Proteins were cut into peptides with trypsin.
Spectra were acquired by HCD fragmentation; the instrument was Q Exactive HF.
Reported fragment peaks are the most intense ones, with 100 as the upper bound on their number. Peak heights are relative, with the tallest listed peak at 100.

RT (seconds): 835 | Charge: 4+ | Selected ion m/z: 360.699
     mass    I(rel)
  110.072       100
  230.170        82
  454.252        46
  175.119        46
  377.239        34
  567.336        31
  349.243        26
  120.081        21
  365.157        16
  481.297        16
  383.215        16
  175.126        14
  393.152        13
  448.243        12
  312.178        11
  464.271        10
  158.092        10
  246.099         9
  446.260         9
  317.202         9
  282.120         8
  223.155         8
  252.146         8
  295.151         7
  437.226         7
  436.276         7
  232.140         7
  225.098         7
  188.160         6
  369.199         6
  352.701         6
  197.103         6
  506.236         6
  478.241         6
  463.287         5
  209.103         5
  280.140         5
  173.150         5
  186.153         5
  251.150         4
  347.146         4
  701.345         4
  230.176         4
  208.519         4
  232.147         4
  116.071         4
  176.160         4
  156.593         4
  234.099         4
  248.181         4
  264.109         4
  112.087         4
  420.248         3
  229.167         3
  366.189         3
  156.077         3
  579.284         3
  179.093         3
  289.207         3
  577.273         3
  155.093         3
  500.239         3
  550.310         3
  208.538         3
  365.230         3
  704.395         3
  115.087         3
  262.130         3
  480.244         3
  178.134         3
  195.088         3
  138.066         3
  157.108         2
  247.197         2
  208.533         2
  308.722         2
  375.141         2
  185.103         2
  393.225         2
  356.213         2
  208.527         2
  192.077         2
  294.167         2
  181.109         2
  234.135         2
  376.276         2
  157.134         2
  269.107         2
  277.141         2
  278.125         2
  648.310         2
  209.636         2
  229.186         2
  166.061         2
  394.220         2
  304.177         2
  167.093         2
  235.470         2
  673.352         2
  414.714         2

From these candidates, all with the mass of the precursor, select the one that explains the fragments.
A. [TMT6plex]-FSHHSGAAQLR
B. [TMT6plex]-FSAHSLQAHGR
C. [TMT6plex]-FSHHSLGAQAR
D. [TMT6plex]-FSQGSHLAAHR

D, [TMT6plex]-FSQGSHLAAHR.

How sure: 99%
Peak assignments: y(1) +R (175.119), y(2) +H (312.178), y(2)^2 (156.593), y(3) +A (383.215), y(4) +A (454.252), y(5) +L (567.336), y(6) +H (704.395), y(6)^2 (352.701), y(6)^3 (235.470), b(1) +[TMT6plex]-F (377.239), b(2) +S (464.271), b(6)^2 (437.226), y(1)-18 (157.108), y(1)-17 (158.092), y(2)-18 (294.167), y(2)-17 (295.151), y(3)-17 (366.189), y(5)-17 (550.310), y(9)-17^2 (480.244), b(2)-18 (446.260), a(1) (349.243), a(2) (436.276), int(AH-28) (181.109), int(SH-28) (197.103), int(AH) (209.103), int(HL-28) (223.155), int(SH) (225.098), int(HL) (251.150), int(GSH-18) (264.109), int(AAH) (280.140), int(GSH) (282.120), int(HLAA) (393.225), immonium H (110.072), immonium R-17 (112.087), immonium F (120.081), cleaved tag (230.170)